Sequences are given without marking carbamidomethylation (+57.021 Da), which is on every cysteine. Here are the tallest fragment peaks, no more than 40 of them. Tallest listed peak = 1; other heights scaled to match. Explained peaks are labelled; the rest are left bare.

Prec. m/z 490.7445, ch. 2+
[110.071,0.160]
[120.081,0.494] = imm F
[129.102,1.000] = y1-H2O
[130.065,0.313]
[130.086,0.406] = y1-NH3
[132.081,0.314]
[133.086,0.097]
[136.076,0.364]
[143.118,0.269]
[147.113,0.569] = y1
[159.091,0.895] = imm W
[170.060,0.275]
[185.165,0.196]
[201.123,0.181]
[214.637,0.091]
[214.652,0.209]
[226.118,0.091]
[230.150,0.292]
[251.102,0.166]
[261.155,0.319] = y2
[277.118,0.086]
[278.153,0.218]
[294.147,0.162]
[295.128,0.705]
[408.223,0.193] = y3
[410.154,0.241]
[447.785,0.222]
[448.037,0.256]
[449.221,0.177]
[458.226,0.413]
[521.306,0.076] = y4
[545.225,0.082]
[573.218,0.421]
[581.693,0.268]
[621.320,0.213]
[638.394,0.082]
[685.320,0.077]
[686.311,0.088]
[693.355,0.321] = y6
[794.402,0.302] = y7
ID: WTGDLFNK [high]
PTMs: none | Molecular formula: C46H65N11O13 | Theoretical neutral mass: 979.4763 Da | Precursor mass error: -1.9 ppm | Explained intensity: 40% | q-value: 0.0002 | Precursor neutral mass: 979.474 Da | Order taken from the database: G3-D4

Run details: The specimen is from Mus musculus. Conditions of this sample: material: brain lysate; extract: RNA pulldown eluate (biotin elution). Protein cleavage by trypsin. Instrument used: Q Exactive HF.